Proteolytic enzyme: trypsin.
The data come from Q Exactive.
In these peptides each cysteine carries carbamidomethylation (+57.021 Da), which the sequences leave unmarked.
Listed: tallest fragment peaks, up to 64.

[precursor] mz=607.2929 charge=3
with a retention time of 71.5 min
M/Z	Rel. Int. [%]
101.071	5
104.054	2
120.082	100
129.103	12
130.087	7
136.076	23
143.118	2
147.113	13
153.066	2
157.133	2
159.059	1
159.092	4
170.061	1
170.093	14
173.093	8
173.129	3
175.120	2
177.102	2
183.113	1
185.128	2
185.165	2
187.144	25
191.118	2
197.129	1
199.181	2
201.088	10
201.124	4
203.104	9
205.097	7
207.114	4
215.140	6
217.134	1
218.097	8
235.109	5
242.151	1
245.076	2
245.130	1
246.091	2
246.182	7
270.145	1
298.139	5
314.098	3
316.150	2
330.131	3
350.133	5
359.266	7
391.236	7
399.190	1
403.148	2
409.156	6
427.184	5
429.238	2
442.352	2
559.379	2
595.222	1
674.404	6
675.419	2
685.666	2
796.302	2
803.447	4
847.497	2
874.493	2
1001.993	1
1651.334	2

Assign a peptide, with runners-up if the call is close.
NMYADFGFAEDSILVK - confident

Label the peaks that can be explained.
147.113 y1+, 246.182 y2+, 359.266 y3+, 559.379 y5+, 674.404 y6+, 803.447 y7+, 874.493 y8+, 246.091 b2+, 409.156 b3+, 595.222 b5+, 129.103 y1-H2O+, 130.087 y1-NH3+, 429.238 y8-NH3++, 218.097 a2+, 173.093 int AE-CO, 173.129 int SI-CO, 177.102 int FG-CO, 183.113 int SI-H2O, 201.088 int AE, 201.124 int SI, 205.097 int FG, 207.114 int YA-CO, 235.109 int YA, 245.076 int ED, 298.139 int DSI-H2O, 316.150 int DSI, 350.133 int YAD, 403.148 int AEDS, 104.054 imm(M), 120.082 imm(F), 136.076 imm(Y)

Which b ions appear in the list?
b2, b3 and b5.